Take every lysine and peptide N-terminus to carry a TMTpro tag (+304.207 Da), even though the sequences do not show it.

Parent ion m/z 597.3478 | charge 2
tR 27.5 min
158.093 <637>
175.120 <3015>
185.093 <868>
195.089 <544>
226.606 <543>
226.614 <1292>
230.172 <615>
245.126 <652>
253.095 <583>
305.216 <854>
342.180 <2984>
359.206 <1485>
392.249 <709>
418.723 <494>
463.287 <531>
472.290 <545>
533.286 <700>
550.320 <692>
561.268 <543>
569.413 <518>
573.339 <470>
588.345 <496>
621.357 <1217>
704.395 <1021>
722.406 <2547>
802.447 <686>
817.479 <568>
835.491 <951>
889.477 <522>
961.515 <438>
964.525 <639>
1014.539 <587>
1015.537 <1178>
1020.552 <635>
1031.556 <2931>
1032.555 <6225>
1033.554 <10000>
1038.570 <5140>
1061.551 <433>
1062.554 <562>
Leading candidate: SASATLPSR [99%]
Modified residues: only the fixed ones
Monoisotopic mass: 1192.6736 Da
Share of listed intensity explained: 36%
Protein: Ribosomal oxygenase 1 (Riox1, Q9JJF3)
Organism: Mus musculus
Residues whose order the peaks leave open: P7-S8
Peak identities:
y1-NH3: 158.09
y1: 175.12
y2-NH3: 245.13
whole tag: 305.22
y3-NH3: 342.18
y3: 359.21
b1: 392.25
b2: 463.29
y4: 472.29
b3: 550.32
y5: 573.34
precursor-H2O++: 588.35
b4: 621.36
b5-H2O: 704.40
b5: 722.41
y8: 802.45
b6-H2O: 817.48
b6: 835.49

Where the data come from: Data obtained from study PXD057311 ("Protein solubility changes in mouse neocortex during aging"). Sample source (organism): Mus musculus. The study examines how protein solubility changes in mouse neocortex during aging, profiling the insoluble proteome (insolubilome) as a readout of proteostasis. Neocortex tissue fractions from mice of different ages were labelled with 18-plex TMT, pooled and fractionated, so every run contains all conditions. Recorded for this sample: run type: fraction series; material: neocortex; fraction: basic pH fraction 54. Protein digestion was performed with trypsin. Mass spectrometer: Orbitrap Exploris 480. Fragmentation method: HCD.